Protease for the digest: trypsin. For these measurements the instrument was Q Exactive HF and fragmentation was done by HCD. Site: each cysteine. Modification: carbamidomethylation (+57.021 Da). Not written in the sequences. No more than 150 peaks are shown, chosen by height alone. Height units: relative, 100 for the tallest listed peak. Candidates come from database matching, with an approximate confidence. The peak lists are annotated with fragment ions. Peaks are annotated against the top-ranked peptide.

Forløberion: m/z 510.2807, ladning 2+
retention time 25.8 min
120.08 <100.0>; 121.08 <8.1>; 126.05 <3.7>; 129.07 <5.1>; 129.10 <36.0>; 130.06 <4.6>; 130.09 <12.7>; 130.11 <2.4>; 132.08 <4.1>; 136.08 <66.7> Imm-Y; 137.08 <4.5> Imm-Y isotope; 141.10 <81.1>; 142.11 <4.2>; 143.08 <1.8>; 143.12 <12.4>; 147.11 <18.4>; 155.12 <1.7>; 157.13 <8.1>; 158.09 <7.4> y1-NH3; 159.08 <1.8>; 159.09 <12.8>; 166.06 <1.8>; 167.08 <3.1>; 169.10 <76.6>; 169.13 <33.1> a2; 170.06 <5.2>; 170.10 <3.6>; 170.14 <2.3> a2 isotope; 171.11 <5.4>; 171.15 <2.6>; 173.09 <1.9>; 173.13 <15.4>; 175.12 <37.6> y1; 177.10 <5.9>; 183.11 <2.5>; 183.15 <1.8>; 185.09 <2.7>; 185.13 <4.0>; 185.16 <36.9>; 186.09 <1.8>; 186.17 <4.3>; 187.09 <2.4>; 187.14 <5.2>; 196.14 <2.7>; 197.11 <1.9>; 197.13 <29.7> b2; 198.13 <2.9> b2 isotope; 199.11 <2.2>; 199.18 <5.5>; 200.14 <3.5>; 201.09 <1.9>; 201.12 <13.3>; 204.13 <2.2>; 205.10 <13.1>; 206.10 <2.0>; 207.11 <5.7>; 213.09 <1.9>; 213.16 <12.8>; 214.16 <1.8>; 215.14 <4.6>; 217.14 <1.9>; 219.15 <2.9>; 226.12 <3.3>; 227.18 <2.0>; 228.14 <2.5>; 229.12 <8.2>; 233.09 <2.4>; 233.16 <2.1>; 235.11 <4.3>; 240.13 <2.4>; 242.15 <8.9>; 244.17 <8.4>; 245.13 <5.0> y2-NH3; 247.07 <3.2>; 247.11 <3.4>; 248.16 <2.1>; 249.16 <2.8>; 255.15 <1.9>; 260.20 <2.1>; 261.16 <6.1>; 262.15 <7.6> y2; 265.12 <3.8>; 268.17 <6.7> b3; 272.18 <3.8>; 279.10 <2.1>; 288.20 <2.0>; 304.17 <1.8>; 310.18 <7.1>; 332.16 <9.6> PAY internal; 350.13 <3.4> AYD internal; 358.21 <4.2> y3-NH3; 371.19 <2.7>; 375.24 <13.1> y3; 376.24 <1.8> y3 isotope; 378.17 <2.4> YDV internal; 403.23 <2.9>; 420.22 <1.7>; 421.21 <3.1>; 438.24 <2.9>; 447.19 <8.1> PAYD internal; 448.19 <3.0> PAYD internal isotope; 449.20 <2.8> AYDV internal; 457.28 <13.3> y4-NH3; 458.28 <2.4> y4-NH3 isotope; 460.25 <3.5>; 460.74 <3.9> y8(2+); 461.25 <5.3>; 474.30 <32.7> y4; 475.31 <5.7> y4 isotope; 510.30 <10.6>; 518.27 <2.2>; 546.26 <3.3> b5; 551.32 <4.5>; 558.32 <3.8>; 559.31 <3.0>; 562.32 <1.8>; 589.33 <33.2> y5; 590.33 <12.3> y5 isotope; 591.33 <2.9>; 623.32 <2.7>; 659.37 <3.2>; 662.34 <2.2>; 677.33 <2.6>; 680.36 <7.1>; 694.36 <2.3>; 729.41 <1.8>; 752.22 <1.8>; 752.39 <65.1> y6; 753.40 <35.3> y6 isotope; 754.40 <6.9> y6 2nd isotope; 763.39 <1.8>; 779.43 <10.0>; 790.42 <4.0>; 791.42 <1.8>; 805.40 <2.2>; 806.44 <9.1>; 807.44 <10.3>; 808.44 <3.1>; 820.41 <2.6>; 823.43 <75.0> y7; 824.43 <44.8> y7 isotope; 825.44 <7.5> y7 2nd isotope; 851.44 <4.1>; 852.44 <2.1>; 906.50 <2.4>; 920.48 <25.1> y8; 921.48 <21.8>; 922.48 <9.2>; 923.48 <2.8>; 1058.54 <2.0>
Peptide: VPAYDVLSR
Confidence: firm
Theoretical neutral mass: 1018.5447 Da
Mass error: +2.1 ppm
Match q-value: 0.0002
Measured neutral mass: 1018.547 Da
Stretches of unproven order: none
Likely co-fragmented peptide: FGAPPHGGLAYGLDR (3+), giving b2 205.10, y3 403.23, y4 460.25, y5 623.32, y7 807.44, y9 921.48, y10 1058.54